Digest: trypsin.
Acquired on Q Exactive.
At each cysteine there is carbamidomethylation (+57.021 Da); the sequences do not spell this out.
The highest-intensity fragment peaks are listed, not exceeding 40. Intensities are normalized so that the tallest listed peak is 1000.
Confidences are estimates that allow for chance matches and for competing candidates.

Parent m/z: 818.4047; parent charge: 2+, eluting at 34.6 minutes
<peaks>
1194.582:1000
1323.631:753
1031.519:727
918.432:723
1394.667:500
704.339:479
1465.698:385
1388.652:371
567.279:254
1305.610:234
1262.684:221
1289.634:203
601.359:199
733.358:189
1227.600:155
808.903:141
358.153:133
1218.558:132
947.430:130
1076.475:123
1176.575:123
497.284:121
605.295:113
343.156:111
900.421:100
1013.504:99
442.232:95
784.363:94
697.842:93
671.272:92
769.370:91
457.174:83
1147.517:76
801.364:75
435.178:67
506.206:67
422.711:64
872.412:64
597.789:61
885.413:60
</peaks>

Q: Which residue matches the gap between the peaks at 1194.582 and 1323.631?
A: Taking the difference yields 129.049, in agreement with glutamate (E), residue mass 129.043.

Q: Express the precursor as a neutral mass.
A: That works out to 1634.795 Da: (m/z − 1.00728) × 2.

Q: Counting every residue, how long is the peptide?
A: Residues: 15.

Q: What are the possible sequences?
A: VAAAEYIVDHGFDTK
Estimated confidence: 0.99
Lower-ranked matches: -

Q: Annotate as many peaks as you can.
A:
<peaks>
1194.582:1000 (y10)
1323.631:753 (y11)
1031.519:727 (y9)
918.432:723 (y8)
1394.667:500 (y12)
704.339:479 (y6)
1465.698:385 (y13)
1388.652:371 (b13)
567.279:254 (y5)
1305.610:234 (y11-H2O)
1262.684:221 (n/a)
1289.634:203 (n/a)
601.359:199 (n/a)
733.358:189 (y13²⁺)
1227.600:155 (n/a)
808.903:141 (n/a)
358.153:133 (n/a)
1218.558:132 (n/a)
947.430:130 (n/a)
1076.475:123 (n/a)
1176.575:123 (y10-H2O)
497.284:121 (n/a)
605.295:113 (b6)
343.156:111 (n/a)
900.421:100 (y8-H2O)
1013.504:99 (y9-H2O)
442.232:95 (b5)
784.363:94 (n/a)
697.842:93 (y12²⁺)
671.272:92 (n/a)
769.370:91 (n/a)
457.174:83 (n/a)
1147.517:76 (n/a)
801.364:75 (y7-H2O)
435.178:67 (n/a)
506.206:67 (n/a)
422.711:64 (n/a)
872.412:64 (n/a)
597.789:61 (y10²⁺)
885.413:60 (n/a)
</peaks>

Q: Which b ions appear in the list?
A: b5, b6 and b13.

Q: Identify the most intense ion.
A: The peak at m/z 1194.582 comes from y10, that is, the last 10 residues (YIVDHGFDTK), charge 1+.

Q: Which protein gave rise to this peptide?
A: Rubisco accumulation factor 1.1, chloroplastic (RAF1.1, Q9LKR8), residues 165 to 179; number of other genes with the same peptide: 3.

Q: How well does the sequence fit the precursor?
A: Calculation gives m/z 818.4043, hence an error of +0.5 ppm.